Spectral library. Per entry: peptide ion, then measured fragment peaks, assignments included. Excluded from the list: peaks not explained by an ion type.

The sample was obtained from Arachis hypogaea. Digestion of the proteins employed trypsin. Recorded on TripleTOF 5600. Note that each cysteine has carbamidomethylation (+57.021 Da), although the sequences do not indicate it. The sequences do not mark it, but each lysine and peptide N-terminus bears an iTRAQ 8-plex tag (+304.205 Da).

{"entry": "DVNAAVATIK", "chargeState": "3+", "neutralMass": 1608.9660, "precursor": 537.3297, "MZ": [171.111, 173.090, 305.210, 420.237, 451.317, 491.311, 519.308, 531.325, 564.404, 605.363, 633.351, 665.452, 704.390, 718.478, 736.489, 758.405, 775.422, 835.560, 874.493, 945.538, 1028.577], "relInt": [5, 3, 8, 56, 94, 3, 28, 3, 30, 3, 100, 32, 86, 9, 22, 3, 14, 6, 7, 7, 8], "annotation": ["internal AV", "internal AT", "cleaved tag", "b1", "y1", "a2", "b2", "parent-H2O^3+", "y2", "a3", "b3", "y3", "b4", "y4-H2O", "y4", "b5-NH3", "b5", "y5", "b6", "b7", "b8-H2O"]}
ID confidence: firm